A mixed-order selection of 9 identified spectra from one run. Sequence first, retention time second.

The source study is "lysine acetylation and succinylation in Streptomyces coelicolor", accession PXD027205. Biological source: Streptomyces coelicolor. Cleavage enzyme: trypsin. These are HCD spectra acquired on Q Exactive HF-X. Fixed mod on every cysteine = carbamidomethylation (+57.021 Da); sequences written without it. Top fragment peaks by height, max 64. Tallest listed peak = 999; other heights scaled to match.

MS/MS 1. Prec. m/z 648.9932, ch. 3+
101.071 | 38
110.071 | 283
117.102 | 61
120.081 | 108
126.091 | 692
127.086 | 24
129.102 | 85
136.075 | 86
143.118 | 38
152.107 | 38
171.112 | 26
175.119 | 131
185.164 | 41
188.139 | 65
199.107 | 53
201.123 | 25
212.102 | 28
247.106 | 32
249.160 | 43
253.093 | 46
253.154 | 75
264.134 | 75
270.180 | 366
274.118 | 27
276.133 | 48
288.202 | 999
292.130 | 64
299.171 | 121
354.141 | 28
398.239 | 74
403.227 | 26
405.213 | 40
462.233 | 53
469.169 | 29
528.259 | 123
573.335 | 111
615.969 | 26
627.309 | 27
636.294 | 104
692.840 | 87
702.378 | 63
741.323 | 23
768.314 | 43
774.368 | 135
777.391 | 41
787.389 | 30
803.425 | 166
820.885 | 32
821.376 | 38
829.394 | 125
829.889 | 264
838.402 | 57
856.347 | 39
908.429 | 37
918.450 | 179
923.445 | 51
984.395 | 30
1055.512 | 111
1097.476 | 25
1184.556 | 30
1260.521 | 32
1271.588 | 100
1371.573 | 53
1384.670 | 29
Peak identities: immonium Q 101.071; immonium H 110.071; immonium K(ac)-NH3 126.091; immonium Y 136.075; immonium K(ac) 143.118; GL internal 171.112; y1+ 175.119; LS internal 201.123; HD internal 253.093; b2-NH3+ 253.154; QY-CO internal 264.134; b2+ 270.180; y2+ 288.202; QY internal 292.130; K(ac)Q internal 299.171; SEH internal 354.141; b3+ 398.239; y3+ 403.227; QYL internal 405.213; K(ac)QY internal 462.233; SEHD internal 469.169; y9++ 528.259; y5+ 573.335; y15+++ 615.969; y11++ 636.294; y12++ 692.840; y6+ 702.378; y13++ 774.368; y7+ 803.425; b14++ 829.394; y14-NH3++ 829.889; y14++ 838.402; y8+ 918.450; y15++ 923.445; y9+ 1055.512; y10+ 1184.556; y11+ 1271.588; y12+ 1384.670
Candidate: VK(ac)QYLSEHDTEGLDIR [0.99]
Recorded at 19.1 min

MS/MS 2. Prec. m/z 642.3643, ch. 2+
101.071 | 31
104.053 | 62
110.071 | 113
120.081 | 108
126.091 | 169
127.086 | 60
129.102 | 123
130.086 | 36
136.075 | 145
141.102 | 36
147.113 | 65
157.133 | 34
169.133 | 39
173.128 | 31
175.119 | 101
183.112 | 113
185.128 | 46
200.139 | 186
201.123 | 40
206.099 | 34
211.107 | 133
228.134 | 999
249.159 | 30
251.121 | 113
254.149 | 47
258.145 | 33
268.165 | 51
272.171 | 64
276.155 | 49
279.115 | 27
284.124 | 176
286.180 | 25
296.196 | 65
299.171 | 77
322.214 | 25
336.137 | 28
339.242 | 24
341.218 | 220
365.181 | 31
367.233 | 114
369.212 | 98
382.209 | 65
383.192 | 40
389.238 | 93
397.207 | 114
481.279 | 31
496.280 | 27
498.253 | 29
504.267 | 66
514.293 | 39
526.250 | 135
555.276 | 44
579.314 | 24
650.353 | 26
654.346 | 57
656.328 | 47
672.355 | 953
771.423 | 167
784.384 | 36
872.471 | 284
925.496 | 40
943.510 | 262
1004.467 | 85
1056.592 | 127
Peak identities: y1-H2O+ 129.102; y1-NH3+ 130.086; y1+ 147.113; LA-CO internal 157.133; TV-CO internal 173.128; TV-H2O internal 183.112; LA internal 185.128; a2+ 200.139; TV internal 201.123; b2-NH3+ 211.107; b2+ 228.134; y2-H2O+ 258.145; VPA internal 268.165; y2+ 276.155; PAD internal 284.124; NLA internal 299.171; b3+ 341.218; ATVP internal 369.212; VPAD internal 383.192; y3+ 389.238; PADI internal 397.207; b5-NH3+ 496.280; y4+ 504.267; PADIE internal 526.250; y6-H2O+ 654.346; y6+ 672.355; y7+ 771.423; y8+ 872.471; y9-H2O+ 925.496; y9+ 943.510; y10+ 1056.592
Candidate: INLATVPADIEK [0.99]
Recorded at 25.4 min

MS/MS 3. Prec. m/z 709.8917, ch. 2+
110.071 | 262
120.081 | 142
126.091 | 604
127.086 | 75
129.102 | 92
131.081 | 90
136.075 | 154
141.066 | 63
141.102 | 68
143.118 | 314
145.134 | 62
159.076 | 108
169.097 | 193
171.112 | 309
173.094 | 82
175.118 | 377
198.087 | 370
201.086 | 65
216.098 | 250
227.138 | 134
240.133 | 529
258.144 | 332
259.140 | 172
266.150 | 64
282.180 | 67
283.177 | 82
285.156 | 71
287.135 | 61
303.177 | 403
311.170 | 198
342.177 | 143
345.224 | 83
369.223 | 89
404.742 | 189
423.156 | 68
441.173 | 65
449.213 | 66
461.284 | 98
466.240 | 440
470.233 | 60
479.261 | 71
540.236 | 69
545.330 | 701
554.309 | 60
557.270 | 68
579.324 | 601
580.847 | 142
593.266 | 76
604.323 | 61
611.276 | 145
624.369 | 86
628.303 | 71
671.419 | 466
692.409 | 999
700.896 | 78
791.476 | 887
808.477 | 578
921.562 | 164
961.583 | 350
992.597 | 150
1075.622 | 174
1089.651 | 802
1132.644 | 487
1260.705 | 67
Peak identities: immonium K(ac)-NH3 126.091; a2+ 131.081; immonium Y 136.075; b2-H2O+ 141.066; immonium K(ac) 143.118; b2+ 159.076; y1+ 175.118; b3-H2O+ 198.087; b3+ 216.098; a4+ 259.140; NK(ac) internal 285.156; b4+ 287.135; y3+ 303.177; GNK(ac) internal 342.177; b6-NH3+ 441.173; y4-NH3+ 449.213; y4+ 466.240; y5+ 579.324; b7-NH3+ 611.276; b7+ 628.303; y6+ 692.409; y7+ 791.476; y8+ 961.583; y9+ 1075.622; y10+ 1132.644; y12+ 1260.705
Candidate: ASGAGNK(ac)VILYGAR [0.99]
Recorded at 18.9 min

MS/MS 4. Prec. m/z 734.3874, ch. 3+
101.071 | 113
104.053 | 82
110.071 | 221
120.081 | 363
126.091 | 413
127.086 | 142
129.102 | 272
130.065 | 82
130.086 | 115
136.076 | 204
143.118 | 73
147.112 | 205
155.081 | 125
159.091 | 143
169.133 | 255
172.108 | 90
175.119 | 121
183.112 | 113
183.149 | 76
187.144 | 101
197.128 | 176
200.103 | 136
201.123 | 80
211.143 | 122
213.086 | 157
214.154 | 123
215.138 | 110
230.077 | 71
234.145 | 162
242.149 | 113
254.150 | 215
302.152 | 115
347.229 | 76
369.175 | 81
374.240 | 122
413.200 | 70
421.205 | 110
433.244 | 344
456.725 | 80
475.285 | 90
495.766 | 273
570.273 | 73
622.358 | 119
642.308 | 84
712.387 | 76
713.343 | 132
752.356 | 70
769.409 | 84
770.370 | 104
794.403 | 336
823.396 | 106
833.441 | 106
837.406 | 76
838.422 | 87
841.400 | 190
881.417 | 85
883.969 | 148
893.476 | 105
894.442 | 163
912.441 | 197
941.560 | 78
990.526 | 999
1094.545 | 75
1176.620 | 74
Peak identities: a1+ 101.071; immonium F 120.081; immonium K(ac)-NH3 126.091; y1-H2O+ 129.102; y1-NH3+ 130.086; immonium K(ac) 143.118; y1+ 147.112; PV-CO internal 169.133; a2+ 172.108; VT-H2O internal 183.112; PV internal 197.128; b2+ 200.103; VT internal 201.123; PVG internal 254.150; PVGD internal 369.175; y3+ 374.240; PVTD internal 413.200; y4+ 475.285; y9++ 495.766; y5+ 622.358; b7+ 713.343; b8-H2O+ 752.356; b8+ 770.370; y7+ 794.403; b9-H2O+ 823.396; b9+ 841.400; y8+ 893.476; b10-H2O+ 894.442; b10+ 912.441; y9+ 990.526; b12-H2O+ 1094.545; y11+ 1176.620
Candidate: QAPVTDTGAAISVPVGDFTK(ac)GK [0.99]
Recorded at 33.1 min

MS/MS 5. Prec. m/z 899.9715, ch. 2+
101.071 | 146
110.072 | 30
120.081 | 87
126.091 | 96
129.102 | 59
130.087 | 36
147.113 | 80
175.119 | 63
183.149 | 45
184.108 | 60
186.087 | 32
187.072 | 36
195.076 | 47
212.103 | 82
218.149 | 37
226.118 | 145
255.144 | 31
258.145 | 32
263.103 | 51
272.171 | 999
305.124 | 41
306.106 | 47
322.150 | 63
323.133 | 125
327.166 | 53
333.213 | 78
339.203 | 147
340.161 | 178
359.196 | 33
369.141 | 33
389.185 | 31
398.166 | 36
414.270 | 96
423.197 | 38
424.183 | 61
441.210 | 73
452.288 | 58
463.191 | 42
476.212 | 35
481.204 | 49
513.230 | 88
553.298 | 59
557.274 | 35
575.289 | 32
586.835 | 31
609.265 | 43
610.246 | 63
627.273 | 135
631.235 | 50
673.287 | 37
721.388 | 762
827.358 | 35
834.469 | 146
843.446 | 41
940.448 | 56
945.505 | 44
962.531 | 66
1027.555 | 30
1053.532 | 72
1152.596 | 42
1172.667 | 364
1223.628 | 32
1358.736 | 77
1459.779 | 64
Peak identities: immonium Q 101.071; y1-H2O+ 129.102; y1-NH3+ 130.087; y1+ 147.113; a2+ 184.108; GE internal 187.072; b2-NH3+ 195.076; b2+ 212.103; PQ internal 226.118; b3-H2O+ 322.150; b3-NH3+ 323.133; PQT internal 327.166; y3+ 333.213; PIQ internal 339.203; b3+ 340.161; PAGY internal 389.185; b4-H2O+ 423.197; b4-NH3+ 424.183; b4+ 441.210; PIQI internal 452.288; PAGYS internal 476.212; b5-NH3+ 481.204; PQTGE internal 513.230; y5+ 553.298; y11++ 586.835; b6-H2O+ 609.265; b6-NH3+ 610.246; b6+ 627.273; y7+ 721.388; y8+ 834.469; y9-NH3+ 945.505; y9+ 962.531; y11+ 1172.667; y13+ 1358.736; y14+ 1459.779
Candidate: NPQTGEPIQIPAGYSVK [0.99]
Recorded at 24.4 min

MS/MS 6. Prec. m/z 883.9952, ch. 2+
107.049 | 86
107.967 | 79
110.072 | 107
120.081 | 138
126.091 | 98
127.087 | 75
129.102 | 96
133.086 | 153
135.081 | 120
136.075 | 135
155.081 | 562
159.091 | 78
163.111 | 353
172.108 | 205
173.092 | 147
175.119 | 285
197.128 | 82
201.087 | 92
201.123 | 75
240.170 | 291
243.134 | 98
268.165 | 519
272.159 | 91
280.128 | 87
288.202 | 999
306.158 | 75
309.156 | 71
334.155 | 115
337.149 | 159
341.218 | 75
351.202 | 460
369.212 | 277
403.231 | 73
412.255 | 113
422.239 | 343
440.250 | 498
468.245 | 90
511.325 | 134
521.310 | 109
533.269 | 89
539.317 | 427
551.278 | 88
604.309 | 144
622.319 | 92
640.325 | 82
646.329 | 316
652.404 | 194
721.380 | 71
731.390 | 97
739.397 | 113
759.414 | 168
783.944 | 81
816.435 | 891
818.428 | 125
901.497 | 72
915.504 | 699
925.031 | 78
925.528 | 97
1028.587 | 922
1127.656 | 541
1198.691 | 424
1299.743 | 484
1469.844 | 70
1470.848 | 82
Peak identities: PG-CO internal 127.087; PG internal 155.081; immonium W 159.091; a2+ 173.092; y1+ 175.119; b2+ 201.087; PGL internal 268.165; GLT internal 272.159; b3-H2O+ 280.128; y2+ 288.202; b4-H2O+ 337.149; PGLT internal 369.212; y3+ 403.231; a5+ 440.250; b5+ 468.245; PGLTAV internal 539.317; b6-H2O+ 551.278; b7-H2O+ 622.319; b7+ 640.325; y5+ 646.329; b8+ 739.397; y6+ 759.414; y7+ 816.435; y8+ 915.504; y9+ 1028.587; y10+ 1127.656; y11+ 1198.691; y12+ 1299.743; y14+ 1469.844; y14+ 13C 1470.848
Candidate: EAPGLTAVIVGLGWDIR [0.99]
Recorded at 54.8 min

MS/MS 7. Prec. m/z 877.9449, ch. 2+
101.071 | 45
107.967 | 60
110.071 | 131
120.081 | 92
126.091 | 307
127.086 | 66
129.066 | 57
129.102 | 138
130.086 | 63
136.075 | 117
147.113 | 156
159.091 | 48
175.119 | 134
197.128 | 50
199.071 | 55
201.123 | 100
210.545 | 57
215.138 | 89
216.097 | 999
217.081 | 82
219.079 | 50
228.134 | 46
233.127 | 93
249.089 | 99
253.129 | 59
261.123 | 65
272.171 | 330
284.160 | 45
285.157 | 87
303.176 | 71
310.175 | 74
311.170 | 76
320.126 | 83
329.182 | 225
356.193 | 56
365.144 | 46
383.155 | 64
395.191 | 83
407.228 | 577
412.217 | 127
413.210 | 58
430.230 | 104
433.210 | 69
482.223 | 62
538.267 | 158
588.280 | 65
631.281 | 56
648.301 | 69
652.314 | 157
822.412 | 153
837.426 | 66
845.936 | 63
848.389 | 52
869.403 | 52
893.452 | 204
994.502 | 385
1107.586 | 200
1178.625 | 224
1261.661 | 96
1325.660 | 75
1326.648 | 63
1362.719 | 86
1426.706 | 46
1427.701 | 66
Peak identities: immonium K(ac)-NH3 126.091; y1-H2O+ 129.102; y1-NH3+ 130.086; immonium Y 136.075; y1+ 147.113; LT-H2O internal 197.128; b2-NH3+ 199.071; LT internal 215.138; b2+ 216.097; M(ox)A internal 219.079; NL internal 228.134; PY-CO internal 233.127; TM(ox) internal 249.089; PY internal 261.123; K(ac)N internal 285.157; y2+ 310.175; b3-H2O+ 311.170; TM(ox)A internal 320.126; b3+ 329.182; AK(ac)N internal 356.193; y3+ 407.228; b4-H2O+ 412.217; b4+ 430.230; LTM(ox)A internal 433.210; y4+ 538.267; b6-NH3+ 631.281; b6+ 648.301; y5+ 652.314; y6+ 822.412; y7+ 893.452; y8+ 994.502; y9+ 1107.586; y10+ 1178.625; y11-CH4SO+ 1261.661; y11+ 1325.660; y12+ 1426.706; b13-H2O+ 1427.701
Candidate: TNLTM(ox)ALTAK(ac)NMPYK [0.99]
Recorded at 28.0 min

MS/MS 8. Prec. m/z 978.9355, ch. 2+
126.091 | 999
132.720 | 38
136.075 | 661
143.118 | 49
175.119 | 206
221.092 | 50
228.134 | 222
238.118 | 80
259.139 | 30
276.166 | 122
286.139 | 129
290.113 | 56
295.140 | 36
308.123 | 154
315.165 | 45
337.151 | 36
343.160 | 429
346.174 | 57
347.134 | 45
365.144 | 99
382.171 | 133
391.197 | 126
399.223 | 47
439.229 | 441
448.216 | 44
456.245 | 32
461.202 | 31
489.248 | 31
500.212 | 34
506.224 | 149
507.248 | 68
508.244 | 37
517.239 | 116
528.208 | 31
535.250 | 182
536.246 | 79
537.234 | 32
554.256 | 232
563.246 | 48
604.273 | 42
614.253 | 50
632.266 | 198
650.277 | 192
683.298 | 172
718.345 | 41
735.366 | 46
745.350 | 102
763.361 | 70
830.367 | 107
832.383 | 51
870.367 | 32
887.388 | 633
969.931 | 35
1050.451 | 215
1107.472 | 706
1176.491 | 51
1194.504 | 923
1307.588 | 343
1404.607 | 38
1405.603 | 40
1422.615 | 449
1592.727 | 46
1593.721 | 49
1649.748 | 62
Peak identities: immonium K(ac)-NH3 126.091; immonium Y 136.075; immonium K(ac) 143.118; y1+ 175.119; GY internal 221.092; GK(ac) internal 228.134; y2-NH3+ 259.139; y2+ 276.166; K(ac)D internal 286.139; b3-H2O+ 290.113; b3+ 308.123; a4+ 337.151; GK(ac)D internal 343.160; b4-H2O+ 347.134; b4+ 365.144; YGK(ac) internal 391.197; K(ac)DL internal 399.223; y3+ 439.229; GYGK(ac) internal 448.216; GK(ac)DL internal 456.245; YGK(ac)D internal 506.224; b5-H2O+ 517.239; b5+ 535.250; y4-H2O+ 536.246; y4-NH3+ 537.234; y4+ 554.256; b6-H2O+ 632.266; b6+ 650.277; y5+ 683.298; a7+ 735.366; b7-H2O+ 745.350; b7+ 763.361; y6+ 830.367; b8-H2O+ 832.383; y7-NH3+ 870.367; y7+ 887.388; prec-H2O++ 969.931; y8+ 1050.451; y9+ 1107.472; y10-H2O+ 1176.491; y10+ 1194.504; y11+ 1307.588; y12-H2O+ 1404.607; y12-H2O+ 13C 1405.603; y12+ 1422.615; y13+ 1592.727; y13+ 13C 1593.721; y14+ 1649.748
Candidate: SGYGK(ac)DLSGYGFEDYTR [0.99]
Recorded at 27.2 min

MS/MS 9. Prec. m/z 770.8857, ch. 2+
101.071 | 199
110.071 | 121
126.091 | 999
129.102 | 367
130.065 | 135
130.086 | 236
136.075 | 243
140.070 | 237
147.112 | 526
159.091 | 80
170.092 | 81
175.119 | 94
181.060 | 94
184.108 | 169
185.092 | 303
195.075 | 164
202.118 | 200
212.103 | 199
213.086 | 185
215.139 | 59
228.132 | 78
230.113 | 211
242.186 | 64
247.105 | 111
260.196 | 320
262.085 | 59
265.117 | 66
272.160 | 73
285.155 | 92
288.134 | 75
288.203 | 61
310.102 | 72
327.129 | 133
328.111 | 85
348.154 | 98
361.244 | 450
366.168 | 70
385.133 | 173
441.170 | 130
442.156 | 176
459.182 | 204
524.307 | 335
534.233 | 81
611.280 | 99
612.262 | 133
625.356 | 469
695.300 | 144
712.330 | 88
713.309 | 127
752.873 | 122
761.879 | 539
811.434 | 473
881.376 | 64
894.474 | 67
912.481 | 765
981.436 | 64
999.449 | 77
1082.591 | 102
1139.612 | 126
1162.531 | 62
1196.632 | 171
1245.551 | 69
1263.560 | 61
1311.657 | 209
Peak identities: a1+ 101.071; immonium K(ac)-NH3 126.091; y1-H2O+ 129.102; y1-NH3+ 130.086; immonium Y 136.075; y1+ 147.112; immonium W 159.091; a2+ 202.118; b2-H2O+ 212.103; b2-NH3+ 213.086; TL internal 215.139; GK(ac) internal 228.132; b2+ 230.113; y2-H2O+ 242.186; y2+ 260.196; TY internal 265.117; K(ac)T internal 272.160; GGK(ac) internal 285.155; TW internal 288.134; b3-H2O+ 327.129; b3-NH3+ 328.111; TYT-H2O internal 348.154; y3+ 361.244; TYT internal 366.168; b4-NH3+ 385.133; b5-H2O+ 441.170; b5-NH3+ 442.156; b5+ 459.182; y4+ 524.307; b6-H2O+ 611.280; b6-NH3+ 612.262; y5+ 625.356; b7-H2O+ 712.330; b7-NH3+ 713.309; prec-H2O++ 761.879; y6+ 811.434; y7-H2O+ 894.474; y7+ 912.481; b9-H2O+ 999.449; y8+ 1082.591; y9+ 1139.612; y10+ 1196.632; b11-H2O+ 1263.560; y11+ 1311.657
Candidate: QTDGGK(ac)TWTYTLK [0.99]
Recorded at 21.4 min